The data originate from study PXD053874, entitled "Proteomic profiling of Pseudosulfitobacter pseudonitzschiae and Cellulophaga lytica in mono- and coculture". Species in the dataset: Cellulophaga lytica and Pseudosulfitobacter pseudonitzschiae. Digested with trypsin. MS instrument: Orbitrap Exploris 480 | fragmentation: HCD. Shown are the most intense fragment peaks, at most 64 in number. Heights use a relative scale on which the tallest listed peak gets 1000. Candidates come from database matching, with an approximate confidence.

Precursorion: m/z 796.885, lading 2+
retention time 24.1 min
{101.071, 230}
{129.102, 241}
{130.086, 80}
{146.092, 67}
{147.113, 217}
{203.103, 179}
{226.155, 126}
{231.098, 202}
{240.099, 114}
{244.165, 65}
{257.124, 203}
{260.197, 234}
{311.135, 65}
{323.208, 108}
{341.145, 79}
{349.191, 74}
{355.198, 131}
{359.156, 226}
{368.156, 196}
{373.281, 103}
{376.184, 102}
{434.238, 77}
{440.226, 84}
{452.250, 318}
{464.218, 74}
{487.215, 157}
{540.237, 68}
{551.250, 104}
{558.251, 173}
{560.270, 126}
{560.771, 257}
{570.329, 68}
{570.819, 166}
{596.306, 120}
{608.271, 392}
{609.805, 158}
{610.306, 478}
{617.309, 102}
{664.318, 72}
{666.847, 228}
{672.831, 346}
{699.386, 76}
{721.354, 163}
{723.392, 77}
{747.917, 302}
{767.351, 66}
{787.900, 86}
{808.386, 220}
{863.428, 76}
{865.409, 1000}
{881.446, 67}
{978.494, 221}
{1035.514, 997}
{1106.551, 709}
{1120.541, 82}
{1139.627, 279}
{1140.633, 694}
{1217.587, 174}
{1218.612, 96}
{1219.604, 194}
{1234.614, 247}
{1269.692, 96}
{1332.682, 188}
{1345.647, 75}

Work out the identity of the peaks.
101.071 is immonium Q, 129.102 is y1-H2O, 130.086 is y1-NH3, 147.113 is y1, 203.103 is a2, 231.098 is b2, 257.124 is internal QQ, 341.145 is b3-H2O, 349.191 is y3, 359.156 is b3, 464.218 is y4, 487.215 is b4, 540.237 is b5-H2O, 551.250 is y5, 558.251 is b5, 608.271 is y6, 672.831 is y14-H2O(2+), 721.354 is y7, 808.386 is y8, 865.409 is y9, 978.494 is y10, 1035.514 is y11, 1106.551 is y12, 1217.587 is y13-NH3, 1234.614 is y13, 1345.647 is y14-NH3

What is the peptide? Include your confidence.
  TEQQAGLGSIGSDAMK, 0.99

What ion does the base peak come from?
m/z 865.409 is due to y9, that is, the last 9 residues (GSIGSDAMK), charge 1+.

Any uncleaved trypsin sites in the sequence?
No missed cleavages.

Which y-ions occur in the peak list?
y1, y3, y4, y5, y6, y7, y8, y9, y10, y11, y12 and y13.